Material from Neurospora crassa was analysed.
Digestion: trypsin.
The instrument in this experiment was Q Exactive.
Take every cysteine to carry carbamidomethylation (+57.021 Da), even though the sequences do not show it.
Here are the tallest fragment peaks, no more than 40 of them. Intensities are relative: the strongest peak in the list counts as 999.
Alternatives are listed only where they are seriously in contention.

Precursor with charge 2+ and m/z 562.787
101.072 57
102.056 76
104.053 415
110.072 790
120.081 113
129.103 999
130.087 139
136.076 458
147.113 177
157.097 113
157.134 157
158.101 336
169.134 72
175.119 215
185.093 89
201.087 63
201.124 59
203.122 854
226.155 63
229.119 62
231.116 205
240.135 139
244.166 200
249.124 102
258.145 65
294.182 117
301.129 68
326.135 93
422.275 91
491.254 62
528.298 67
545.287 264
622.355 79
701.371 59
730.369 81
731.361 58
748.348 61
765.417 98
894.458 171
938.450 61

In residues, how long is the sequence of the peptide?
It contains 9 residues.

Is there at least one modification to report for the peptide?
Yes. Present: methylation on E4.

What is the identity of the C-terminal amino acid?
Lysine [K].

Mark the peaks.
- 102.056: Imm-E
- 104.053: Imm-M
- 120.081: Imm-F
- 129.103: y(1)-H2O
- 130.087: y(1)-NH3
- 147.113: y(1)
- 203.122: a(2)
- 231.116: b(2)
- 294.182: y(2)
- 422.275: y(3)
- 622.355: y(5)
- 765.417: y(6)
- 894.458: y(7)

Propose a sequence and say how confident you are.
MVEE(me)AEKFK - probable

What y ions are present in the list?
y1, y2, y3, y5, y6 and y7.

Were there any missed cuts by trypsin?
Yes, 1; the enzyme did not cut after K7.